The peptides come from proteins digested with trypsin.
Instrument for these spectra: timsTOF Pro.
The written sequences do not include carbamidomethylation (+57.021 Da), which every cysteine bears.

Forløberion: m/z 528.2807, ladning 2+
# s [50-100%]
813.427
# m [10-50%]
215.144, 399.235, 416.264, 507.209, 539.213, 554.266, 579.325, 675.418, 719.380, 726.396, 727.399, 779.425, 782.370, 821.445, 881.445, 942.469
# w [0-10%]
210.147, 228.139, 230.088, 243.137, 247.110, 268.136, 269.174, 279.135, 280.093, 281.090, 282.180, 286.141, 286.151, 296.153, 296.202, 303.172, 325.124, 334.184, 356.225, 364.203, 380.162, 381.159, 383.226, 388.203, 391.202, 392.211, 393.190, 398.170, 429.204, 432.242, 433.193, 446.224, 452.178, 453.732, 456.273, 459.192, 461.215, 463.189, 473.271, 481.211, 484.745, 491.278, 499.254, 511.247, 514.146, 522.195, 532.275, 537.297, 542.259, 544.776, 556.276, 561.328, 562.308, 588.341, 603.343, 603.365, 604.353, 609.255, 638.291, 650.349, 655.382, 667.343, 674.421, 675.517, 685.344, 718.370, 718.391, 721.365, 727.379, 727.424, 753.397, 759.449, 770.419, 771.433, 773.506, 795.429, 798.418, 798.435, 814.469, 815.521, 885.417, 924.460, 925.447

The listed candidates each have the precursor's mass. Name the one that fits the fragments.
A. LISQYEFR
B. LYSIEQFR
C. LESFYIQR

C = LESFYIQR. Counting the matched b and y ions gives 2 for A, 2 for B and 9 for C.

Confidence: secure, 99%
Annotated peaks: 243.14 = b2, 286.15 = y2-NH3, 303.17 = y2, 380.16 = SFY-H2O internal, 398.17 = SFY internal, 399.24 = y3-NH3, 416.26 = y3, 562.31 = y4-NH3, 579.33 = y4, 726.40 = y5, 753.40 = b6, 795.43 = y6-H2O, 813.43 = y6, 881.45 = b7, 924.46 = y7-H2O, 925.45 = y7-NH3, 942.47 = y7